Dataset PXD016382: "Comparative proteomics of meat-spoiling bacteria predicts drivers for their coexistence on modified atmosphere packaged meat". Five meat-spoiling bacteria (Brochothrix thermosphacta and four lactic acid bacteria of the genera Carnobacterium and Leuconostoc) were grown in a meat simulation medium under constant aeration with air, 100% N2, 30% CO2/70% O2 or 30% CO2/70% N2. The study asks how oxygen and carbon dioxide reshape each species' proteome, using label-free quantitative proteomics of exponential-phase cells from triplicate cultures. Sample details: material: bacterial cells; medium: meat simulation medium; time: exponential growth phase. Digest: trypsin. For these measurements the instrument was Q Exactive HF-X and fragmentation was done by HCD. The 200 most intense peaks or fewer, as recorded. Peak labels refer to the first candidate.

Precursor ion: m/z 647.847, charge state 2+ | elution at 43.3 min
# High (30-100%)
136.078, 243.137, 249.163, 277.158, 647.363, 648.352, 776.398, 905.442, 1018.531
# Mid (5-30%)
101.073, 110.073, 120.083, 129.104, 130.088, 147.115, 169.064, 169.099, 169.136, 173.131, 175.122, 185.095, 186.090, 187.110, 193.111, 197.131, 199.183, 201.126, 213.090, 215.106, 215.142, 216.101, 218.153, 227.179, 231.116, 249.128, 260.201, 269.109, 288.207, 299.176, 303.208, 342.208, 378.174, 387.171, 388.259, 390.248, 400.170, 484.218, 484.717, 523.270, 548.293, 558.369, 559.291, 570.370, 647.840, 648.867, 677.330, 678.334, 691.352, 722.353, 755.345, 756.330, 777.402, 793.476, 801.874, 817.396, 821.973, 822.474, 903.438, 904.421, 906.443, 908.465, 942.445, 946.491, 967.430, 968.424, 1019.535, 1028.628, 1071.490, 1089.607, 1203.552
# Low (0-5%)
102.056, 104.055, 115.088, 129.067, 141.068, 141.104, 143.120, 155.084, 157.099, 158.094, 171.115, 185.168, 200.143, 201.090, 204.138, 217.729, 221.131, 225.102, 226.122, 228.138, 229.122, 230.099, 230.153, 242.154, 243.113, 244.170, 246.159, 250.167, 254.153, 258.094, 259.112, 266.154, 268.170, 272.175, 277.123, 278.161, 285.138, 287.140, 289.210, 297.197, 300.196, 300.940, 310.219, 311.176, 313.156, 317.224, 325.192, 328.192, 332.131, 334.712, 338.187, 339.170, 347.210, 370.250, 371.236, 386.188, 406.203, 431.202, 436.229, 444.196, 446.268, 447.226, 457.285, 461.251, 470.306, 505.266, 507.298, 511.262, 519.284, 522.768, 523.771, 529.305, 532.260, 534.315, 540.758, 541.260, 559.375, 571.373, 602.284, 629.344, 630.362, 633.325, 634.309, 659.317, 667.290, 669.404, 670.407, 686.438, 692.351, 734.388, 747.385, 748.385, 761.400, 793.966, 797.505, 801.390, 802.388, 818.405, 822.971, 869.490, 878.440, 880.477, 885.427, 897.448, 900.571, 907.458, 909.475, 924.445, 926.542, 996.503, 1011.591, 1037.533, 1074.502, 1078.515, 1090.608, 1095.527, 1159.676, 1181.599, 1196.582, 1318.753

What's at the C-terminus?
R = arginine.

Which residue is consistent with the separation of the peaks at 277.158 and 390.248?
The gap equals 113.090 and corresponds to leucine or isoleucine (L/I), which has a residue mass of 113.084.

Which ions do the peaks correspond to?
- 175.122: y1
- 246.159: y2
- 461.251: y4
- 677.330: y6
- 339.170: y6^2+
- 776.398: y7
- 905.442: y8
- 1018.531: y9
- 1181.599: y10
- 277.158: b2
- 390.248: b3
- 519.284: b4
- 158.094: y1-NH3
- 659.317: y6-H2O
- 249.163: a2
- 647.840: parent^2+
- 287.140: internal-TNA
- 342.208: internal-LEV
- 406.203: internal-YLE
- 102.056: imm. E
- 136.078: imm. Y
- 250.167: a2 isotope
- 278.161: b2 isotope
- 678.334: y6 isotope
- 777.402: y7 isotope
- 906.443: y8 isotope
- 1019.535: y9 isotope

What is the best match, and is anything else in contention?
{"LYLEVESTNAR": 0.99}

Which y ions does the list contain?
y1, y2, y4, y6, y7, y8, y9 and y10.